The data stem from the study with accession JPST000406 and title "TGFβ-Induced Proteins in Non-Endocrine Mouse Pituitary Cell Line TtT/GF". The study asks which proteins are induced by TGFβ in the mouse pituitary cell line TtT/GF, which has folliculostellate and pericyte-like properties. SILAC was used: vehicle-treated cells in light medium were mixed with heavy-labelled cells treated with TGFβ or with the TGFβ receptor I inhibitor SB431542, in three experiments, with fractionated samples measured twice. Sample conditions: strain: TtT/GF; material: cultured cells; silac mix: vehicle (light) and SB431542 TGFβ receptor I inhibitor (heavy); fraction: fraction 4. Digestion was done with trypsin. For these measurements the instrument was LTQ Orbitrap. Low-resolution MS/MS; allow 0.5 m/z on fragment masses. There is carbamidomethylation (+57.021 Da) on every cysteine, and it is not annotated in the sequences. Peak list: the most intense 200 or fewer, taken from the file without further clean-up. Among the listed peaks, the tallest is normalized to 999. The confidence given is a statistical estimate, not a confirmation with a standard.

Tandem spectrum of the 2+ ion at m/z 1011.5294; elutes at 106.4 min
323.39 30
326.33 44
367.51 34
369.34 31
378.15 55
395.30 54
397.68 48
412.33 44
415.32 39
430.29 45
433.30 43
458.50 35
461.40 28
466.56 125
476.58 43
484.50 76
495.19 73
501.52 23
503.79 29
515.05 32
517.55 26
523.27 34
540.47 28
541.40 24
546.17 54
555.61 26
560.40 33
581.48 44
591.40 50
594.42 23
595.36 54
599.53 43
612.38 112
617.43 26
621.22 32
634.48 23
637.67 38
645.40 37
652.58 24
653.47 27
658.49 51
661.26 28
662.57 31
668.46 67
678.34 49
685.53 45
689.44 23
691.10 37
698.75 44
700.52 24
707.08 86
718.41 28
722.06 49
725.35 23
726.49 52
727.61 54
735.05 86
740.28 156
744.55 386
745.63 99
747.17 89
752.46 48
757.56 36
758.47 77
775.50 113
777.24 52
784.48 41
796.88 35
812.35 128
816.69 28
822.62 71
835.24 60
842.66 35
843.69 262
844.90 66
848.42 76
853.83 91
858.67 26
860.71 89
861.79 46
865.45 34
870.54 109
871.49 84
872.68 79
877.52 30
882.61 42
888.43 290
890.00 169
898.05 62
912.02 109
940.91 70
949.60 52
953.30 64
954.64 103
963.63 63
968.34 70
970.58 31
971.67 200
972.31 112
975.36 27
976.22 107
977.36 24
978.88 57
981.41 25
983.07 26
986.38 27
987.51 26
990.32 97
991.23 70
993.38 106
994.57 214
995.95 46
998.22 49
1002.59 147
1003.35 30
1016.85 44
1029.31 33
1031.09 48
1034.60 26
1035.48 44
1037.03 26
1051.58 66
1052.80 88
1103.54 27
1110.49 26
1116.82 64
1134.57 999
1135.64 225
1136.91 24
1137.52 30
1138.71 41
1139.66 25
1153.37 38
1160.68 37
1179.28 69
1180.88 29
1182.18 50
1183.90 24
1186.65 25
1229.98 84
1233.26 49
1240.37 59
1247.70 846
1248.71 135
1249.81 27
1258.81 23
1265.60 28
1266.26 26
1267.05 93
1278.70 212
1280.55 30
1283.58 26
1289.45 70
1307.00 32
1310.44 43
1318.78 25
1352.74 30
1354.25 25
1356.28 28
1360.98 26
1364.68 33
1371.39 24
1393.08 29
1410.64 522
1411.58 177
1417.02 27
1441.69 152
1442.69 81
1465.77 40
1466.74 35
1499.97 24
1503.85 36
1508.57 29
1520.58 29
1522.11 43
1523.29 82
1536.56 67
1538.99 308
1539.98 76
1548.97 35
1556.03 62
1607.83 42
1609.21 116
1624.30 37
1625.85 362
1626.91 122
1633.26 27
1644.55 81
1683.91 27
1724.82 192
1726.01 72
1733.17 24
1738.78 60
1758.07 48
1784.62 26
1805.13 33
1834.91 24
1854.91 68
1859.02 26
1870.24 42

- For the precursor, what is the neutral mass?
  The expression (m/z − 1.00728) × 2 evaluates to 2021.044 Da.

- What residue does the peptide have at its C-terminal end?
  Lysine (K)

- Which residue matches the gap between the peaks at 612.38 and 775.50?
  The spacing of 163.12 matches tyrosine (Y), whose residue mass is 163.06.

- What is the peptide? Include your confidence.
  {"APEVSQYIYQVYDSILK(+6.02)": "very strong"}

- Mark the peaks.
  369.34 -> a4 | 466.56 -> y4 | 581.48 -> y5 | 594.42 -> b6-H2O | 595.36 -> b6-NH3 | 612.38 -> b6 | 744.55 -> y6 | 745.63 -> y6 isotope | 758.47 -> b7-NH3 | 775.50 -> b7 | 843.69 -> y7 | 870.54 -> b8-H2O | 888.43 -> b8 | 954.64 -> y8-NH3 | 971.67 -> y8 | 976.22 -> y16(2+) | 1002.59 -> parent-H2O(2+) | 1034.60 -> b9-NH3 | 1051.58 -> b9 | 1134.57 -> y9 | 1135.64 -> y9 isotope | 1247.70 -> y10 | 1248.71 -> y10 isotope | 1278.70 -> b11 | 1410.64 -> y11 | 1411.58 -> y11 isotope | 1441.69 -> b12 | 1442.69 -> b12 isotope | 1538.99 -> y12 | 1539.98 -> y12 isotope | 1625.85 -> y13 | 1626.91 -> y13 isotope | 1724.82 -> y14 | 1726.01 -> y14 isotope

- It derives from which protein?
  AP-2 complex subunit beta (Ap2b1, Q9DBG3), residues 920 to 936.

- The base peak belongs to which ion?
  At m/z 1134.57: y9, corresponding to the last 9 residues (YQVYDSILK), charge 1+.